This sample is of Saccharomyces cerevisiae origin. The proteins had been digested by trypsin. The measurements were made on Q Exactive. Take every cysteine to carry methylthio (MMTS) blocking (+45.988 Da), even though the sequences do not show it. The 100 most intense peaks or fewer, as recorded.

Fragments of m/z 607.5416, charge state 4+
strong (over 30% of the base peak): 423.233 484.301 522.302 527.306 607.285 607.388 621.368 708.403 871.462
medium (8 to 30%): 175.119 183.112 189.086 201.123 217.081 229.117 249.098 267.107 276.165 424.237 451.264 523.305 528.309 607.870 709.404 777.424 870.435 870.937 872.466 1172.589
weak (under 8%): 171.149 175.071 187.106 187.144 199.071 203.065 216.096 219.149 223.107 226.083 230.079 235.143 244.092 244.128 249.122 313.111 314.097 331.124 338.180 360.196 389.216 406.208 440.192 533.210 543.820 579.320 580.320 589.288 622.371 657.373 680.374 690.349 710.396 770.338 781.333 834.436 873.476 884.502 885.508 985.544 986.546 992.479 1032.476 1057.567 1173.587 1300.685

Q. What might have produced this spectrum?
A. LDSENESGTGHKDSVYSVVFTR
How sure: very high
Competing matches: none

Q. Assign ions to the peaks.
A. 522.302 y4, 423.233 y3, 708.403 y6, 871.462 y7, 621.368 y5, 229.117 b2, 175.119 y1, 201.123 a2, 523.305 y4 iso1, 709.404 y6 iso1, 424.237 y3 iso1, 1172.589 y10, 217.081 int. SE, 872.466 y7 iso1, 189.086 int. SE-28, 870.937 y16^2+ iso1, 870.435 y16^2+, 276.165 y2, 1057.567 y9, 331.124 int. SEN, 226.083 int. EN-18, 244.092 int. EN, 406.208 y3-17, 244.128 int. KD, 313.111 int. SEN-18, 175.071 int. DS-28, 873.476 y7 iso2, 199.071 int. SE-18, 216.096 int. GTG, 622.371 y5 iso1, 1300.685 y11, 1173.587 y10 iso1, 203.065 int. DS, 187.106 int. SV, 249.122 int. FT

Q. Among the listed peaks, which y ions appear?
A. y1, y2, y3, y4, y5, y6, y7, y9, y10, y11 and y16.

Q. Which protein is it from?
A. General transcriptional corepressor TUP1 (TUP1, P16649), residues 565 to 586.

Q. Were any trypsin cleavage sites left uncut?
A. 1, on the C-terminal side of K12.

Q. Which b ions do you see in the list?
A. b2.